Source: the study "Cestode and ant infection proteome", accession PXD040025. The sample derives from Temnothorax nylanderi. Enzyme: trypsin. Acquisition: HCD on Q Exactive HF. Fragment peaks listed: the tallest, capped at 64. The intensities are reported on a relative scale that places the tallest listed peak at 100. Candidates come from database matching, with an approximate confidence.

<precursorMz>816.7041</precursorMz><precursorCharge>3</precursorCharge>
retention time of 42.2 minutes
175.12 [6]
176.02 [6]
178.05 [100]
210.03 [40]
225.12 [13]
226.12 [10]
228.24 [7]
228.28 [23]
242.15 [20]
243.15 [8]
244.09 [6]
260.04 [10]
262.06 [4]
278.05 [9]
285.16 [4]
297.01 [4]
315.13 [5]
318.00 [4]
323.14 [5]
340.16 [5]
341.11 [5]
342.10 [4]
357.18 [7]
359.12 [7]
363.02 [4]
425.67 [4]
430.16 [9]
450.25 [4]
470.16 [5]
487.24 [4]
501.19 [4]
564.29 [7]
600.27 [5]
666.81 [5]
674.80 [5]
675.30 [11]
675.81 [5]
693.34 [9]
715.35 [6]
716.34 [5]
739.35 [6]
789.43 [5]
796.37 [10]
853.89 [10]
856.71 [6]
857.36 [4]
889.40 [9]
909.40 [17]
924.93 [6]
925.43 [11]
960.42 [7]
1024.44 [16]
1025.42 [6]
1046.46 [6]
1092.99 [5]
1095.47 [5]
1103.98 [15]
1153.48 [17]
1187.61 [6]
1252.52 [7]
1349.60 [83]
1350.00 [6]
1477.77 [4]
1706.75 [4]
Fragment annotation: 175.12: y1, 225.12: b2-NH3, 242.15: b2, 243.15: internal NK, 244.09: internal QD, 315.13: internal NEA, 340.16: b3-NH3, 341.11: internal DNE-H2O, 357.18: b3, 359.12: internal DNE, 430.16: internal DNEA, 450.25: y3, 501.19: internal EENQ, 564.29: y4, 600.27: b5, 675.30: y11++, 693.34: y5, 739.35: y12++, 796.37: y13++, 853.89: y14++, 857.36: b8, 889.40: y15++, 909.40: y7, 924.93: y16++, 1024.44: y8, 1046.46: y18++, 1095.47: y19-NH3++, 1103.98: y19++, 1153.48: y9, 1252.52: y10, 1349.60: y11, 1706.75: y14
Proposed sequence: LQDNEAADNKPVEDSEENQFR [firm, 99%]
Chemical formula: C100H154N30O42; Monoisotopic mass: 2447.0837 Da; Precursor mass error: +2.8 ppm; Explained intensity: 51%; Cleavages seen: 16 of 20; From protein: Aminopeptidase N (DBV15_03903, A0A4S2KPJ3); Protein positions: 5310-5330; Neutral mass: 2447.090 Da; Order not shown by the fragments: L1-Q2, N4-E5, S15-E16, Q19-F20